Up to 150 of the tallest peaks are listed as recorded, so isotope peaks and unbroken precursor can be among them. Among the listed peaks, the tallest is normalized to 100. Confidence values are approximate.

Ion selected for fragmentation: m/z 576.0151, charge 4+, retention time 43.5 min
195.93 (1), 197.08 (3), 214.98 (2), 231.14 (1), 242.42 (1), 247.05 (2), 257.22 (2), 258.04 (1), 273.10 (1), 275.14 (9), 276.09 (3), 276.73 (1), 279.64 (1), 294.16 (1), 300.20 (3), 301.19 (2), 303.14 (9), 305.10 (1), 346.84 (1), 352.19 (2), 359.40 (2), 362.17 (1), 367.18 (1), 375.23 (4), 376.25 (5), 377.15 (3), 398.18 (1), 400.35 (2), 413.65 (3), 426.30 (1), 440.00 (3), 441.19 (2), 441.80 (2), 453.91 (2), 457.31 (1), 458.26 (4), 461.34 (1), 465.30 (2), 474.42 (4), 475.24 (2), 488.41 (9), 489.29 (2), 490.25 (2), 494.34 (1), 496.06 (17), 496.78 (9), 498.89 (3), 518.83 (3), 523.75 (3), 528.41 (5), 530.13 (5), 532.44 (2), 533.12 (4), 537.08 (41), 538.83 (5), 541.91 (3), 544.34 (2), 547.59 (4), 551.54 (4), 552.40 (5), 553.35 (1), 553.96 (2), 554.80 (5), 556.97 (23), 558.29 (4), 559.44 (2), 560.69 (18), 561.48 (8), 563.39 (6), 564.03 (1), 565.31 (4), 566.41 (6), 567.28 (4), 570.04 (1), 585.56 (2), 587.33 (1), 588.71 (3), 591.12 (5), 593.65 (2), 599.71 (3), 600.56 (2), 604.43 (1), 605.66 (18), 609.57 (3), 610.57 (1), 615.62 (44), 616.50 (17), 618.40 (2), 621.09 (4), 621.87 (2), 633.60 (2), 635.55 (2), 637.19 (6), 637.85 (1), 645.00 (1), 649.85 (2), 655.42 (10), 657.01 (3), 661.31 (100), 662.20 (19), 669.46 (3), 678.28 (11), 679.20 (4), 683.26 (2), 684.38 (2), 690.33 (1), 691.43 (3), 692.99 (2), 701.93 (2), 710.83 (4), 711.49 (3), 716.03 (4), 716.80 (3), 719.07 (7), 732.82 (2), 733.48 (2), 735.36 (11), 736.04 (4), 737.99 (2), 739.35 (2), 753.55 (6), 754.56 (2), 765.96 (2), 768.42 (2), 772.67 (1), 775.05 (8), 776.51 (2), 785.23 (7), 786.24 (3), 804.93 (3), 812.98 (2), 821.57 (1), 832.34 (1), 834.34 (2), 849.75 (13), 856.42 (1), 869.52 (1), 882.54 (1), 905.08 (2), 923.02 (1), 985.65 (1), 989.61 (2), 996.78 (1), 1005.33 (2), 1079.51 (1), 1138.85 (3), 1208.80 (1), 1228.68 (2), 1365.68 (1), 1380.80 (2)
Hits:
* [+42.0106]-DYHFKVDNDENEHQLSLR (highly likely, 85%)
Mods: acetylation on the N-terminus; Elemental formula: C99H145N29O35; Theoretical neutral mass: 2300.0458 Da; Explained intensity: 35%; Bonds covered: 10 of 17; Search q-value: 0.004; Organism: Homo sapiens; Precursor neutral mass: 2300.031 Da
Identified fragments:
303.14,b2-H2O or b4²⁺
375.23,y3
458.26,b3
488.41,y4
489.29,y4 iso1
563.39,y9²⁺
605.66,b14³⁺
615.62,y15³⁺
621.09,y10²⁺
655.42,y16-H2O³⁺ or y16-NH3³⁺
661.31,y16³⁺
678.28,y11²⁺
733.48,b5
735.36,y12²⁺
753.55,y6
754.56,y6 iso1
775.05,b12²⁺

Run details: The sample was prepared from Homo sapiens. Proteins were proteolysed with trypsin. How were the spectra acquired? On LTQ Orbitrap Velos, using CID. MS2 resolution: low (0.5 m/z tolerance).